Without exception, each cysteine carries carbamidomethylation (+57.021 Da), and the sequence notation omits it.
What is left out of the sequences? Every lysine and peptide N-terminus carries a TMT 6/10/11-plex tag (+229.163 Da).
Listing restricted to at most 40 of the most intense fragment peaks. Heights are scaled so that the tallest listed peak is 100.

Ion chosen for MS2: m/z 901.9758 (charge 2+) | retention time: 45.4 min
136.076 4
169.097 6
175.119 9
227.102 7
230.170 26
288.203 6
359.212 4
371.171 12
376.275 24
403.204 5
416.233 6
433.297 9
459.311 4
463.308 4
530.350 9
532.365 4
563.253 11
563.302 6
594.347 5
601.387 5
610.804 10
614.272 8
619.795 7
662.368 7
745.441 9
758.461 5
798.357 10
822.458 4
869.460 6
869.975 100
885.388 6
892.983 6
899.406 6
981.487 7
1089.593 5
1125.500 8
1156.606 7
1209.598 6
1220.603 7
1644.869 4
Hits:
#1 GEFVGFDIDM[Oxidation]AK | 0.98
PTMs: oxidation on M10 | Molecular formula: C76[13C]8H129N15[15N]2O24S | Precursor mass error: +2.5 ppm | Protein: Amino acid ABC transporter substrate-binding protein (DQK91_19230, A0A6P1ZBH2) | Species: Oceanidesulfovibrio marinus
Peak assignments: 869.975: prec-CH4SO(2+), 230.170: tag ion, 376.275: y1, 530.350: y3-CH4SO, 981.487: b7, 662.368: b4, 1209.598: b9, 416.233: b2, 563.302: b3, 758.461: y5-CH4SO, 594.347: y3, 822.458: y5

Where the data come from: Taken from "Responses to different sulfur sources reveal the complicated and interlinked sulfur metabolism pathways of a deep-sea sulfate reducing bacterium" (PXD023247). The sample under study is from Oceanidesulfovibrio marinus. Recorded for this sample: run type: fraction series; strain: CS1; material: cells. The proteins underwent trypsin digestion. For these measurements the instrument was Q Exactive Plus and fragmentation was done by HCD.